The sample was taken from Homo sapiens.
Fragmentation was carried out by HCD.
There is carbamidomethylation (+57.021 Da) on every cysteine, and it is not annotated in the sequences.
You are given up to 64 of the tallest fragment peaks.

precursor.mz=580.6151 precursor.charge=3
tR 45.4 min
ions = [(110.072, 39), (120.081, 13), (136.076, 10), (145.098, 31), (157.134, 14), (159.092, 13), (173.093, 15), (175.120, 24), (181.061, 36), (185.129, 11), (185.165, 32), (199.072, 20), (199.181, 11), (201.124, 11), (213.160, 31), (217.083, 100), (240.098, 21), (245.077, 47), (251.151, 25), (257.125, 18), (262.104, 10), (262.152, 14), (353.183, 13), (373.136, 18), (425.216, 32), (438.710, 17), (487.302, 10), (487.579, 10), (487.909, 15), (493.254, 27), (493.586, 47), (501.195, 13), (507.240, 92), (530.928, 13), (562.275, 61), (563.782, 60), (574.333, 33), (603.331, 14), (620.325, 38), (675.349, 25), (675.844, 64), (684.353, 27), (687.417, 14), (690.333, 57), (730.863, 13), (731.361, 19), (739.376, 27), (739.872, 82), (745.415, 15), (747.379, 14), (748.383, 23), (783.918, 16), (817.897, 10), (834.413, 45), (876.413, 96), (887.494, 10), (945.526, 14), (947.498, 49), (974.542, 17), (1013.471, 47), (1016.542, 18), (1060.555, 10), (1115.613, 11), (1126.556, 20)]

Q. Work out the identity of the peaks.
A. imm H = 110.072, imm Y = 136.076, imm W = 159.092, y1 = 175.120, a2 = 217.083, b2 = 245.077, internal LH = 251.151, internal QQ = 257.125, y2 = 262.152, b3 = 373.136, y3 = 425.216, y6++ = 438.710, b4 = 501.195, y7++ = 507.240, y4 = 562.275, y8++ = 563.782, y9++ = 620.325, y10-H2O++ = 675.349, y10-NH3++ = 675.844, y10++ = 684.353, y5 = 690.333, y11-H2O++ = 739.376, y11-NH3++ = 739.872, y11++ = 748.383, y6 = 876.413, y7 = 1013.471, y8 = 1126.556

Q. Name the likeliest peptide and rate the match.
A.
1. DEQQILHWQHYSR: near certain

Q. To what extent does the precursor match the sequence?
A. The mass error is +3.4 ppm, as the calculated m/z is 580.6131.

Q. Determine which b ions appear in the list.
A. b2, b3 and b4.

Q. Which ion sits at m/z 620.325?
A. The ion observed at m/z 620.325 is y9++. It represents the last 9 residues (ILHWQHYSR), charge 2+.